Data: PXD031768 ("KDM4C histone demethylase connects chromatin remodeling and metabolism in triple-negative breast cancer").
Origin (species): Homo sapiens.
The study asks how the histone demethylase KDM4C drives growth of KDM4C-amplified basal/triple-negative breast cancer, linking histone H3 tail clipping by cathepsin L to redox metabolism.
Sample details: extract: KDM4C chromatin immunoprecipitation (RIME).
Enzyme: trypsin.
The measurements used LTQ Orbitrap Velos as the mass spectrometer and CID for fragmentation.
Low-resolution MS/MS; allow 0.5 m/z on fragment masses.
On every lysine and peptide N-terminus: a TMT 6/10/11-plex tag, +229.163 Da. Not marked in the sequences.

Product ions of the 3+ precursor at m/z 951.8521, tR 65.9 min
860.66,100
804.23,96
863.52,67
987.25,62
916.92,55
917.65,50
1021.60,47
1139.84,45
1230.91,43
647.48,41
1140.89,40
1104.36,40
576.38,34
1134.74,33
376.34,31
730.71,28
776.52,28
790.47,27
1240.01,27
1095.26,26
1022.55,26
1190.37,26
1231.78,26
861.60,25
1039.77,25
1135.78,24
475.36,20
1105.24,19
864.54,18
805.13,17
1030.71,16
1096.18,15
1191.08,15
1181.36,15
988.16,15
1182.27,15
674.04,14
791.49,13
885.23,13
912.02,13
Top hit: IFYHPETTQLM[Oxidation]ILSASEATVK (confidence 0.99)
Modified residues: oxidation on M11; Theoretical neutral mass: 2852.5400 Da; Error: -1.9 ppm; Share of listed intensity explained: 80%; Backbone bonds with an ion: 12 of 20; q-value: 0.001; Protein match: RNA-binding protein FXR1 (FXR1, P51114); Residues whose order the peaks leave open: I1-H4, P5-Q9, S14-A15
Fragment annotation:
mz,ion
376.34,y(1)+
475.36,y(2)+
576.38,y(3)+
647.48,y(4)+
674.04,b(9)++
730.71,b(10)++
776.52,y(5)+
790.47,b(4)+
791.49,b(4)+ 13C
804.23,b(11)++
860.66,b(12)++
863.52,y(6)+
864.54,y(6)+ 13C
916.92,b(13)++
987.25,b(15)-H2O++
1021.60,y(8)+
1022.55,y(8)+ 13C
1030.71,b(16)-H2O++
1039.77,b(16)++
1095.26,b(17)-H2O++
1104.36,b(17)++
1134.74,y(9)+
1135.78,y(9)+ 13C
1139.84,b(18)++
1181.36,b(19)-H2O++
1190.37,b(19)++
1230.91,b(20)-H2O++
1240.01,b(20)++